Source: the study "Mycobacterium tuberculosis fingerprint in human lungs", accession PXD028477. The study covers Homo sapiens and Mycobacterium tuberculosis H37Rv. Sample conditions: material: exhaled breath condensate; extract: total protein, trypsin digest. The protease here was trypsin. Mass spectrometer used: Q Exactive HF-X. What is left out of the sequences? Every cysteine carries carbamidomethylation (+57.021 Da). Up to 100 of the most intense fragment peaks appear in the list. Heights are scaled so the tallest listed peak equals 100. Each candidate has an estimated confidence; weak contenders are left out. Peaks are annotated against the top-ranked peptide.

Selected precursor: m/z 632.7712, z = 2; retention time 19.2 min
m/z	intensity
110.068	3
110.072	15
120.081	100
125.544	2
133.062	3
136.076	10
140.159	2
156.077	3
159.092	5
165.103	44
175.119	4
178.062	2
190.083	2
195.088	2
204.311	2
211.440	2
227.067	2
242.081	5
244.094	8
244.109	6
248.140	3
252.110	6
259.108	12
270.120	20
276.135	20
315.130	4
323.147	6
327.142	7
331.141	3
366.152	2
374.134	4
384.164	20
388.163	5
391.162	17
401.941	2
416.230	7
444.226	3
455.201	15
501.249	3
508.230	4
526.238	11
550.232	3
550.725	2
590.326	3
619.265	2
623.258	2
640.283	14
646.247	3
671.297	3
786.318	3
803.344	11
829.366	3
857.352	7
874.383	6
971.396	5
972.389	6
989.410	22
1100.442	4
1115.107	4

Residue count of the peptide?
12 residues long.

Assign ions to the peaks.
- 133.062: y1 +N
- 270.120: y2 +H
- 327.142: y3 +G
- 384.164: y4 +G
- 455.201: y5 +A
- 526.238: y6 +A
- 640.283: y7 +N
- 803.344: y8 +Y
- 874.383: y9 +A
- 989.410: y10 +D
- 276.135: b2 +FQ
- 391.162: b3 +D
- 252.110: y2-H2O
- 366.152: y4-H2O
- 623.258: y7-NH3
- 786.318: y8-NH3
- 857.352: y9-NH3
- 971.396: y10-H2O
- 972.389: y10-NH3
- 1100.442: y11-NH3
- 550.232: y11-H2O^2
- 550.725: y11-NH3^2
- 259.108: b2-NH3
- 374.134: b3-NH3
- 248.140: a2
- 195.088: internal GH
- 244.094: internal QD
- 315.130: internal QDA
- 323.147: internal AGGH
- 110.072: immonium H
- 120.081: immonium F
- 136.076: immonium Y

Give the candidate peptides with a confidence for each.
* FQDAYNAAGGHN (confident)